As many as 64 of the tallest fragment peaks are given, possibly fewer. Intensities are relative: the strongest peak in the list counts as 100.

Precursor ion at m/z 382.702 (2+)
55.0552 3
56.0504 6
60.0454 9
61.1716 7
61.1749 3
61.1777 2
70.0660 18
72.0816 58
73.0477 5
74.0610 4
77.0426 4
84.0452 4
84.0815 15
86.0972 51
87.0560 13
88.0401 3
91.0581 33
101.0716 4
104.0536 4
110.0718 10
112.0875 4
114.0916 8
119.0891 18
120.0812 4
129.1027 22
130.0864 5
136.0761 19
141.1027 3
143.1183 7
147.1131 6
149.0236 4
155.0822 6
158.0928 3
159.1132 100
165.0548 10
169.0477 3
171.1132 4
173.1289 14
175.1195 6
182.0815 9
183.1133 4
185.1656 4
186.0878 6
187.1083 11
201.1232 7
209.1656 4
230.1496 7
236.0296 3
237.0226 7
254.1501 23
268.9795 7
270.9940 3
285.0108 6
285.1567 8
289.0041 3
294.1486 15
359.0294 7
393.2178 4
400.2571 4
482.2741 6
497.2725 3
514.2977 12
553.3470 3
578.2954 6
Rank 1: SVNAVM[+15.9949]K (prob. 50%)
Precursor neutral mass: 763.389 Da
Peak identities:
* 147.1131 = y1
* 294.1486 = y2
* 393.2178 = y3
* 578.2954 = y5
* 187.1083 = b2
* 129.1027 = y1-H2O
* 130.0864 = y1-NH3
* 230.1496 = y2-CH4SO
* 400.2571 = y4-CH4SO
* 514.2977 = y5-CH4SO
* 60.0454 = a1
* 159.1132 = a2
* 285.1567 = VNA internal
* 72.0816 = imm(V)
* 84.0815 = imm(K-NH3)
* 87.0560 = imm(N)
* 104.0536 = imm(M)

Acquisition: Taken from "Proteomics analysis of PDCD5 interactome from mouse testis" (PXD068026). Source organism: Mus musculus. Sample details: material: testis; genotype: wild type; extract: PDCD5 immunoprecipitate. Protein cleavage by trypsin. Acquisition instrument: Q Exactive Plus. The software merged each recognised isotope cluster into one peak at charge 1.